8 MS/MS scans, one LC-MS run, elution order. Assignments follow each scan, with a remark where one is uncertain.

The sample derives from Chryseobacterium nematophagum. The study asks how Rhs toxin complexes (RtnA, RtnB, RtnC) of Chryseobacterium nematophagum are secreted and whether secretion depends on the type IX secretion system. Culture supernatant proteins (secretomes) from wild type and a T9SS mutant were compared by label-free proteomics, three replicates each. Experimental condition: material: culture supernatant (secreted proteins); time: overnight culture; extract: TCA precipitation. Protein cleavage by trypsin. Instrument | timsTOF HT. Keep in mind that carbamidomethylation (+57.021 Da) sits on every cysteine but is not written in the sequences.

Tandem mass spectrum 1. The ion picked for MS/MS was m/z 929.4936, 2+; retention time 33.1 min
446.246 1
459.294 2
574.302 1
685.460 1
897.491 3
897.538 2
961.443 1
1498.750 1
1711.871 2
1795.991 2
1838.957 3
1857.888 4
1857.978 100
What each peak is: [(459.294, "y4"), (685.460, "y6"), (897.538, "y8"), (446.246, "b4"), (574.302, "b5"), (961.443, "b9"), (1498.750, "b14"), (1711.871, "b16"), (897.491, "prec-CH4SO 2+"), (1857.978, "prec")]
Candidate peptides:
1) M[+15.9949]KGLQSGENPDLIVNVK	strong
Modifications: oxidation on M1
Measured neutral mass: 1856.973 Da
Order taken from the database: M1-L4, S6-N9, P10-D11, N15-V16

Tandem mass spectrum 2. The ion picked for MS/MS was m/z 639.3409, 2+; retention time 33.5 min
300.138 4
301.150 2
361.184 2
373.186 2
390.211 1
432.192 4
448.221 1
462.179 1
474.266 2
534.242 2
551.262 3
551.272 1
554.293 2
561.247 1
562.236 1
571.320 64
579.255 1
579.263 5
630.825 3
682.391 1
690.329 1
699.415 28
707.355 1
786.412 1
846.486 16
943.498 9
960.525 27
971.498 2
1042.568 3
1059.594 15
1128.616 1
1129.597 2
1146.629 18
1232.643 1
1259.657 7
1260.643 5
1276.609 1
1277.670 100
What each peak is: [(361.184, "y3"), (474.266, "y4"), (571.320, "y5"), (699.415, "y6"), (846.486, "y7"), (960.525, "y8"), (1059.594, "y9"), (1146.629, "y10"), (432.192, "b4"), (579.263, "b5"), (707.355, "b6"), (554.293, "y5-NH3"), (682.391, "y6-NH3"), (943.498, "y8-NH3"), (1042.568, "y9-NH3"), (1128.616, "y10-H2O"), (1129.597, "y10-NH3"), (300.138, "b3-H2O"), (561.247, "b5-H2O"), (562.236, "b5-NH3"), (690.329, "b6-NH3"), (971.498, "b9-NH3"), (551.262, "a5"), (630.825, "prec-NH3 2+"), (1277.670, "prec"), (301.150, "SVN internal"), (390.211, "NFK internal"), (448.221, "SVNF internal")]
Candidate peptides:
1) MSVNFKPLADR	very strong
Modifications: none
Species: Chryseobacterium nematophagum
Measured neutral mass: 1276.667 Da
Order taken from the database: A9-R11

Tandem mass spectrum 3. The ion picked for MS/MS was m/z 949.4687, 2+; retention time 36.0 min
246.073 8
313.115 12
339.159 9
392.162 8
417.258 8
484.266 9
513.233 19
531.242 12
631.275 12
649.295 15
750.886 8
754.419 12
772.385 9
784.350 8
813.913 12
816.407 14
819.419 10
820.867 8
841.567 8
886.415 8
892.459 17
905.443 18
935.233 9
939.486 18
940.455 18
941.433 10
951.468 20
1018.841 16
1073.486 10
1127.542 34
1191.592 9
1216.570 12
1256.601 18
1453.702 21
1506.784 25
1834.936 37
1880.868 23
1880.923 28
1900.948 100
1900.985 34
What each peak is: [(1506.784, "y13"), (649.295, "b5"), (631.275, "b5-H2O"), (940.455, "prec-H2O 2+")]
Candidate peptides:
1) DFEKEEDAEKFLAQAK	weak
Measured neutral mass: 1896.923 Da

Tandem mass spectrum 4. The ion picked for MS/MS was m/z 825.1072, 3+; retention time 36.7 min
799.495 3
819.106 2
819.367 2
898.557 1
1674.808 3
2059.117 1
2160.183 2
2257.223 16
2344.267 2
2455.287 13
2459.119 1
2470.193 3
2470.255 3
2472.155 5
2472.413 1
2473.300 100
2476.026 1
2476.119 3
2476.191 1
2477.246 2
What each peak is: [(799.495, "y7"), (898.557, "y8"), (2059.117, "y18"), (2160.183, "y19"), (2257.223, "y20"), (2344.267, "y21"), (1674.808, "b15"), (819.106, "prec-H2O 3+"), (2473.300, "prec")]
Candidate peptides:
1) ESPTGDEGRYNIQKVPTIIVEK	strong
Modifications: none
Measured neutral mass: 2472.300 Da
Order taken from the database: G5-K14, P16-K22

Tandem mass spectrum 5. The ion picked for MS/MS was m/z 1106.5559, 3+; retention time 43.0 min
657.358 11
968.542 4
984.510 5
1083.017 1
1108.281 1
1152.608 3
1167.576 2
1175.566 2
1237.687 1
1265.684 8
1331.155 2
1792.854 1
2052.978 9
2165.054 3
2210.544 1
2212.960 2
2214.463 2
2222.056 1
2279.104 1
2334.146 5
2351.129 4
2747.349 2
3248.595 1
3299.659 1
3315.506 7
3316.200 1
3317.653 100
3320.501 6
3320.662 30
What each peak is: [(657.358, "y6"), (968.542, "y9"), (1792.854, "y18"), (2052.978, "y20"), (2334.146, "y23"), (1167.576, "y23 2+"), (2747.349, "y28"), (984.510, "b10"), (1152.608, "b12"), (1265.684, "b13"), (2165.054, "b21"), (1083.017, "b21 2+"), (2222.056, "b22"), (2279.104, "b23"), (1175.566, "b24 2+"), (1331.155, "b27 2+"), (1237.687, "a13"), (3317.653, "prec")]
Candidate peptides:
1) VRDISPGSTAPAIPYNYSM[+15.9949]GAGGAPTIPLQDGK	strong
Modifications: oxidation on M19
Species: Chryseobacterium nematophagum
Measured neutral mass: 3316.646 Da
Order taken from the database: V1-S5, P6-A10, P11-A12, P14-Y15, N16-A21, P25-I27, P28-K33

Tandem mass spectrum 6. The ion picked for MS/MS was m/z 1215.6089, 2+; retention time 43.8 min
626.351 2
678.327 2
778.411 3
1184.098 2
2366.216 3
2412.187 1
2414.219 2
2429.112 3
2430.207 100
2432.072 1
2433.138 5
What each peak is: [(778.411, "y6"), (678.327, "b6"), (2430.207, "prec")]
Candidate peptides:
1) M[+15.9949]VNVFAPGQDIYSTIPKNEYK	weak
Measured neutral mass: 2429.203 Da

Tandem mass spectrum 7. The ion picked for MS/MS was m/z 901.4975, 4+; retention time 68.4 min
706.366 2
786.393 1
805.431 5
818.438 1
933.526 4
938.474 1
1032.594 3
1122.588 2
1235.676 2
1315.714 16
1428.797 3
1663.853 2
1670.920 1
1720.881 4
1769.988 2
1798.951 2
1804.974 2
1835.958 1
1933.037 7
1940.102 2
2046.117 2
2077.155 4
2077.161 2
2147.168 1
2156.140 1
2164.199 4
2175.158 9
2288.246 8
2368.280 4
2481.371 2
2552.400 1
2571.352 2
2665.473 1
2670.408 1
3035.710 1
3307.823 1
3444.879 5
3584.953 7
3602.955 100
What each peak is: [(706.366, "y6"), (805.431, "y7"), (933.526, "y8"), (1032.594, "y9"), (1315.714, "y12"), (1428.797, "y13"), (1670.920, "y15"), (1769.988, "y16"), (1940.102, "y18"), (2077.155, "y19"), (2164.199, "y20"), (2368.280, "y22"), (2481.371, "y23"), (2552.400, "y24"), (2665.473, "y25"), (3035.710, "y28"), (3307.823, "y31"), (3444.879, "y32"), (938.474, "b9"), (1122.588, "b11"), (1235.676, "b12"), (1663.853, "b16"), (1720.881, "b17"), (1933.037, "b19"), (2046.117, "b20"), (2175.158, "b21"), (2288.246, "b22"), (2571.352, "b25"), (2670.408, "b26"), (2147.168, "y20-NH3"), (3602.955, "prec")]
Candidate peptides:
1) ASHSGQKLELALGFSHGIVLELPGEVKVDTLTEK	very strong
Modifications: none
Species: Chryseobacterium nematophagum
Measured neutral mass: 3601.961 Da
Order taken from the database: A1-S2, S4-Q6, K7-E9, G13-F14, P23-E25, D29-K34

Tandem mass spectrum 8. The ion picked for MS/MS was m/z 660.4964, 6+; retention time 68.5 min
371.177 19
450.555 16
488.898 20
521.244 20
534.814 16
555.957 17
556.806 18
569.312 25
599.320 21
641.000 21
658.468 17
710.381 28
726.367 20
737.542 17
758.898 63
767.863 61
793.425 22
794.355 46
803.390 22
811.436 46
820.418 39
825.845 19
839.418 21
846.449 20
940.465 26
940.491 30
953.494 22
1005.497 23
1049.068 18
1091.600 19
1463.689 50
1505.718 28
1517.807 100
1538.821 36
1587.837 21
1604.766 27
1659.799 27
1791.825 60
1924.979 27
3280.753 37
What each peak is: [(569.312, "y5"), (811.436, "y7"), (940.491, "y8"), (710.381, "y12 2+"), (758.898, "y13 2+"), (1924.979, "y16"), (794.355, "b6"), (450.555, "b11 3+"), (1463.689, "b12"), (767.863, "b13 2+"), (803.390, "b14 2+"), (1791.825, "b16"), (793.425, "y7-H2O"), (599.320, "y10-H2O 2+"), (1659.799, "b15-NH3")]
Candidate peptides:
1) FHDHEKLAHYANAAADIEFNFPFGFKELEGIHSR	strong
Modifications: none
Species: Chryseobacterium nematophagum
Measured neutral mass: 3956.935 Da
Order taken from the database: F1-K6, L7-A11, A15-D16, I17-E18, F19-F21, F23-K26, L28-E29, G30-R34